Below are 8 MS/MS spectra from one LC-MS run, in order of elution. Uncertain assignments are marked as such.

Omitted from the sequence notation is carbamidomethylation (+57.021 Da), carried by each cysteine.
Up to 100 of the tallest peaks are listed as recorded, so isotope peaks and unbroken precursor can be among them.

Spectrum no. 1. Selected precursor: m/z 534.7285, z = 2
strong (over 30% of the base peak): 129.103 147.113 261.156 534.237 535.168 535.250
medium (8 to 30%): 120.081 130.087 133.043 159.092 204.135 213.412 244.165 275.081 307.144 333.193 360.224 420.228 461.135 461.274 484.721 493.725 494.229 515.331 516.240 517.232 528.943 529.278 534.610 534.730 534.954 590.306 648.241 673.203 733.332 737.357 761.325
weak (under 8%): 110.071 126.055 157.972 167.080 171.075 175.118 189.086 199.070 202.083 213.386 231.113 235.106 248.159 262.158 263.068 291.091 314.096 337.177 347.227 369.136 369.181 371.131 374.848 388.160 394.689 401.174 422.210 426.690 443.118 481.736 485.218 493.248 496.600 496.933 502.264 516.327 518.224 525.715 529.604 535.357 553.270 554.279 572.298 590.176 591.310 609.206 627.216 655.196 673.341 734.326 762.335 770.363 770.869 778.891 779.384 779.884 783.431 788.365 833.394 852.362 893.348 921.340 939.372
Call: ESDM[+15.9949]ETVGGK, 0.99
Formula: C41H69N11O20S
Bonds covered: 8 of 9
Organism: Danio rerio
Interpreted peaks: 129.103 [y1-H2O] | 130.087 [y1-NH3] | 147.113 [y1] | 189.086 [a2] | 199.070 [b2-H2O] | 204.135 [y2] | 261.156 [y3] | 262.158 [y3 M+1] | 314.096 [b3-H2O] | 337.177 [y7-CH4SO²⁺] | 360.224 [y4] | 369.181 [y7²⁺] | 426.690 [y8²⁺] | 461.135 [b4-H2O] | 461.274 [y5] | 525.715 [parent-H2O²⁺] | 534.730 [parent²⁺] | 572.298 [y6-H2O] | 590.176 [b5-H2O] | 590.306 [y6] | 591.310 [y6 M+1] | 737.357 [y7] | 852.362 [y8]

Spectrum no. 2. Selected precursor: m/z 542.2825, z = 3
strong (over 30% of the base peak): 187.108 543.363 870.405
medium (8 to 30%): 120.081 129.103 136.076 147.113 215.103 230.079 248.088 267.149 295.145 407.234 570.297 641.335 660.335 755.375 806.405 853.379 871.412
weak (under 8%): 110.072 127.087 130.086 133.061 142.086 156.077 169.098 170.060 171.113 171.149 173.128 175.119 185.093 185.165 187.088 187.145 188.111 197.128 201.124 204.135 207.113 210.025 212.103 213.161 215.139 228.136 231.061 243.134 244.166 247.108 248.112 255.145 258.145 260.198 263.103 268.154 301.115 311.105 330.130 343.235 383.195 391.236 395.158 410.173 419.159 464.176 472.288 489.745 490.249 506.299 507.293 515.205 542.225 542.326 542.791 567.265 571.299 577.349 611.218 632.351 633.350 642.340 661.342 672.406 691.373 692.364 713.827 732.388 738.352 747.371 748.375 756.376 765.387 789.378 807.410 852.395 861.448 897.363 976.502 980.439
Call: IEKEHQISPGDFPK, 0.90
Formula: C73H113N19O23
Bonds covered: 7 of 13
Organism: Danio rerio
Interpreted peaks: 110.072 [Imm-H] | 120.081 [Imm-F] | 129.103 [y1-H2O] | 130.086 [y1-NH3] | 147.113 [y1] | 215.139 [a2] | 243.134 [b2] | 244.166 [y2] | 343.235 [a3] | 383.195 [b6²⁺] | 391.236 [y3] | 660.335 [y6] | 661.342 [y6 M+1] | 747.371 [y7] | 748.375 [y7 M+1] | 765.387 [b6] | 861.448 [b7-NH3]
Probable second peptide in the scan: DVDNAYM[+15.9949]IK (2+), giving 215.103 [b2] | 260.198 [y2] | 330.130 [b3] | 407.234 [y3] | 570.297 [y4] | 641.335 [y5] | 755.375 [y6] | 870.405 [y7]

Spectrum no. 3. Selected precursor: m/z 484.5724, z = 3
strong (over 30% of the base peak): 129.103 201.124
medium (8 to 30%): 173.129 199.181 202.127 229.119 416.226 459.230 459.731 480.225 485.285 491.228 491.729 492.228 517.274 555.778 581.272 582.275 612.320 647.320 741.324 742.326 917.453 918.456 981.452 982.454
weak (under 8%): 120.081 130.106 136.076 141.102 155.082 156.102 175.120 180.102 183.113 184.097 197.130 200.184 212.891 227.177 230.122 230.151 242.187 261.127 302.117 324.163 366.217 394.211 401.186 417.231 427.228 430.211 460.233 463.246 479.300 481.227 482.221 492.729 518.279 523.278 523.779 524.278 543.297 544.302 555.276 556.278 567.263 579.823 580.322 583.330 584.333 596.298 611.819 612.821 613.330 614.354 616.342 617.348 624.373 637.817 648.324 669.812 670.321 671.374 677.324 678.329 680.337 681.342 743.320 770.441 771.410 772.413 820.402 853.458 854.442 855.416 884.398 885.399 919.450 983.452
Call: LM[+15.9949]EWTKPEVM[+15.9949]R, 0.90
Formula: C63H102N16O19S2
Bonds covered: 4 of 10
Organism: Danio rerio
Interpreted peaks: 175.120 [y1] | 197.130 [b2-CH4SO] | 261.127 [b2] | 324.163 [y5²⁺] | 596.298 [y9²⁺] | 637.817 [y10-CH4SO²⁺] | 647.320 [y5] | 648.324 [y5 M+1] | 669.812 [y10²⁺]
Probable second peptide in the scan: DLLKPGM[+15.9949]VTGM[+15.9949]TR (3+), giving 229.119 [b2] | 480.225 [y4] | 581.272 [y5] | 624.373 [b6] | 680.337 [y6] | 771.410 [b7] | 884.398 [y8] | 981.452 [y9]

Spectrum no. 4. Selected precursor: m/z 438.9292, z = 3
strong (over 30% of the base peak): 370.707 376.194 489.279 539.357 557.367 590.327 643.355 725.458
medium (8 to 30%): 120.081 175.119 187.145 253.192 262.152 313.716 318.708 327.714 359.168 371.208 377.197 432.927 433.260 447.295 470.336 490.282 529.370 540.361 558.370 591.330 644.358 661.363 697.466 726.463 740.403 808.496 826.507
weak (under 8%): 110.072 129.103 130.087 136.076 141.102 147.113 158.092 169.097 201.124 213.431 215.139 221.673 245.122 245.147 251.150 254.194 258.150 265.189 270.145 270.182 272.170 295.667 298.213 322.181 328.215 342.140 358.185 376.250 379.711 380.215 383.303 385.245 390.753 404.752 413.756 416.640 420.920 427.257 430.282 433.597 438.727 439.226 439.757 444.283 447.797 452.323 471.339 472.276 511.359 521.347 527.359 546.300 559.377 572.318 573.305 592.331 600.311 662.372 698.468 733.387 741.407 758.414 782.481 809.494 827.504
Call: LGKIIAETLNSR, 0.55; or LGKIIEATLNSR, 0.30
The peaks leave doubt about the order of one residue pair.
Interpreted peaks, assuming the first: 141.102 [b3-H2O²⁺] | 158.092 [y1-NH3] | 175.119 [y1] | 245.122 [y2-NH3] | 262.152 [y2] | 295.667 [y5²⁺] | 298.213 [internal IIA] | 358.185 [y3-H2O] | 359.168 [y3-NH3] | 376.194 [y3] | 377.197 [y3 M+1] | 404.752 [b8-H2O²⁺] | 413.756 [b8²⁺] | 427.257 [internal IIAE] | 432.927 [parent-H2O³⁺] | 433.260 [parent-H2O³⁺ M+1] | 433.597 [parent-H2O³⁺ M+2] | 489.279 [y4] | 490.282 [y4 M+1] | 572.318 [y5-H2O] | 573.305 [y5-NH3] | 590.327 [y5] | 591.330 [y5 M+1] | 592.331 [y5 M+2] | 697.466 [a7] | 698.468 [a7 M+1] | 725.458 [b7] | 726.463 [b7 M+1] | 808.496 [b8-H2O] | 809.494 [b8-H2O M+1] | 826.507 [b8] | 827.504 [b8 M+1]

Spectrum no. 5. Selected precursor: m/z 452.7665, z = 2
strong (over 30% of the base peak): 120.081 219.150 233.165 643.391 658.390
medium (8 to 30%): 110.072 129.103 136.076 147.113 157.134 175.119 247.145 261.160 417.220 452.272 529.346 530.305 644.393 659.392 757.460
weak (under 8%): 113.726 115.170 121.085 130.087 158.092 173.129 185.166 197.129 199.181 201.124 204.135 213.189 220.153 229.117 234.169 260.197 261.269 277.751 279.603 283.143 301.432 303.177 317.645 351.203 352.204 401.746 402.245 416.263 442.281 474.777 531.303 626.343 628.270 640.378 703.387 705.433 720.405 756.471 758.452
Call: FVEILQR, 0.99
Formula: C42H69N11O11
Bonds covered: 6 of 6
Organism: Danio rerio
Interpreted peaks: 120.081 [Imm-F] | 121.085 [Imm-F M+1] | 158.092 [y1-NH3] | 175.119 [y1] | 201.124 [internal VE-CO] | 219.150 [a2] | 220.153 [a2 M+1] | 229.117 [internal VE] | 247.145 [b2] | 303.177 [y2] | 416.263 [y3] | 529.346 [y4] | 640.378 [y5-H2O] | 658.390 [y5] | 659.392 [y5 M+1] | 757.460 [y6]

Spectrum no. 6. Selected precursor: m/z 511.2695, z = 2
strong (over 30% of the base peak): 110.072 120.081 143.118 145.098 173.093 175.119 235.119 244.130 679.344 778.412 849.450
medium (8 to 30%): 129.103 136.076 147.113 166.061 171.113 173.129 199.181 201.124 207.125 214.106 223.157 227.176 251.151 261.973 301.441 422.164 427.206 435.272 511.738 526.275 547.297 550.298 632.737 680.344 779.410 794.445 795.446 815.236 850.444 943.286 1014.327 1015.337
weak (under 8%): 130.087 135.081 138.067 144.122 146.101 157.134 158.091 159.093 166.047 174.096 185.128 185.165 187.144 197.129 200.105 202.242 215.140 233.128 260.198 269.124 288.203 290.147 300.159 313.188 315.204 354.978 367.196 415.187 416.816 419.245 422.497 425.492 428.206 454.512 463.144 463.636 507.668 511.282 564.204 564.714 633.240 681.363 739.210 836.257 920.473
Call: TAAVEDFLR, 0.99
Formula: C45H72N12O15
Bonds covered: 8 of 8
Organism: Danio rerio
Interpreted peaks: 120.081 [Imm-F] | 143.118 [internal AV-CO] | 144.122 [internal AV-CO M+1] | 145.098 [a2] | 146.101 [a2 M+1] | 158.091 [y1-NH3] | 171.113 [internal AV] | 173.093 [b2] | 174.096 [b2 M+1] | 175.119 [y1] | 244.130 [b3] | 288.203 [y2] | 435.272 [y3] | 550.298 [y4] | 679.344 [y5] | 680.344 [y5 M+1] | 778.412 [y6] | 779.410 [y6 M+1] | 849.450 [y7] | 920.473 [y8]

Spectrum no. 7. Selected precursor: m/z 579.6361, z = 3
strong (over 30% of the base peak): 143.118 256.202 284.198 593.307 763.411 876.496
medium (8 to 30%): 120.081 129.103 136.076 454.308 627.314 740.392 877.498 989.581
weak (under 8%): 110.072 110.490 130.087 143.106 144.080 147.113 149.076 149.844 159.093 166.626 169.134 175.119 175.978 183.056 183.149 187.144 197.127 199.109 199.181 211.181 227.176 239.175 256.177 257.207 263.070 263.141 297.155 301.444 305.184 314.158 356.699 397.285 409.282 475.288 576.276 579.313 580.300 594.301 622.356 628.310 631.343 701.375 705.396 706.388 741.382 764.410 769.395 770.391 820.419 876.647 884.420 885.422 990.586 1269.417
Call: SGKPQELLDM[+15.9949]FGISAK, 0.90
Formula: C76H125N19O25S
Bonds covered: 8 of 15
Organism: Danio rerio
Interpreted peaks: 120.081 [Imm-F] | 129.103 [y1-H2O] | 130.087 [y1-NH3] | 147.113 [y1] | 305.184 [y3] | 314.158 [b6²⁺] | 475.288 [y5] | 622.356 [y6] | 627.314 [b6] | 705.396 [y7-CH4SO] | 740.392 [b7] | 769.395 [y7] | 820.419 [y8-CH4SO] | 884.420 [y8] | 885.422 [y8 M+1]

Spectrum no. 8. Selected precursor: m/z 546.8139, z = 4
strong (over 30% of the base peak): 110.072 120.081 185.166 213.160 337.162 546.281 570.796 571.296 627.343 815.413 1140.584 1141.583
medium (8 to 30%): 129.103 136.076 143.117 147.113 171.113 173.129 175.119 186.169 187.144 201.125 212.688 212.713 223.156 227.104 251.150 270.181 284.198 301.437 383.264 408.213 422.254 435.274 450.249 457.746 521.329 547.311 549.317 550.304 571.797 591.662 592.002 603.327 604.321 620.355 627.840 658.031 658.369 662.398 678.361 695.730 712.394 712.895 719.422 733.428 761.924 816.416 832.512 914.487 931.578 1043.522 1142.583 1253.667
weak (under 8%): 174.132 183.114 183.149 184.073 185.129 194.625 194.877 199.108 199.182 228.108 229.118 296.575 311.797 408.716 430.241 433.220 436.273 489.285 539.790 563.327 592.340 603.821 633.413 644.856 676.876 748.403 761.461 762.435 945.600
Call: VLAQHIVAVLPEVHQDLFR, 0.99
Formula: C101H162N28O26
Bonds covered: 17 of 18
Organism: Danio rerio
Interpreted peaks: 110.072 [Imm-H] | 120.081 [Imm-F] | 143.117 [internal VA-CO] | 171.113 [internal VA] | 175.119 [y1] | 185.129 [internal LA] | 185.166 [a2] | 186.169 [a2 M+1] | 199.108 [internal PE-CO] | 201.125 [internal EV-CO] | 213.160 [b2] | 223.156 [internal HI-CO] | 227.104 [internal PE] | 228.108 [internal PE M+1] | 229.118 [internal EV] | 251.150 [internal HI] | 270.181 [internal VAV] | 284.198 [b3] | 337.162 [internal AQH] | 383.264 [internal IVAV] | 408.213 [y6²⁺] | 408.716 [y6²⁺ M+1] | 435.274 [y3] | 450.249 [internal LAQH] | 457.746 [y7²⁺] | 549.317 [b5] | 550.304 [y4] | 570.796 [y9²⁺] | 571.296 [y9²⁺ M+1] | 571.797 [y9²⁺ M+2] | 591.662 [y15³⁺] | 627.343 [y10²⁺] | 627.840 [y10²⁺ M+1] | 658.031 [y17³⁺] | 658.369 [y17³⁺ M+1] | 662.398 [b6] | 676.876 [y11²⁺] | 678.361 [y5] | 695.730 [y18³⁺] | 712.394 [y12²⁺] | 712.895 [y12²⁺ M+1] | 761.461 [b7] | 761.924 [y13²⁺] | 815.413 [y6] | 816.416 [y6 M+1] | 832.512 [b8] | 914.487 [y7] | 931.578 [b9] | 1043.522 [y8] | 1140.584 [y9] | 1141.583 [y9 M+1] | 1142.583 [y9 M+2] | 1253.667 [y10]

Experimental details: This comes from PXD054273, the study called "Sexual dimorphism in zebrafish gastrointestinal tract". Organism(s): Danio rerio. The sample: material: gastrointestinal tract. The protease used was trypsin. Fragmentation was carried out by HCD, with Q Exactive HF as the instrument.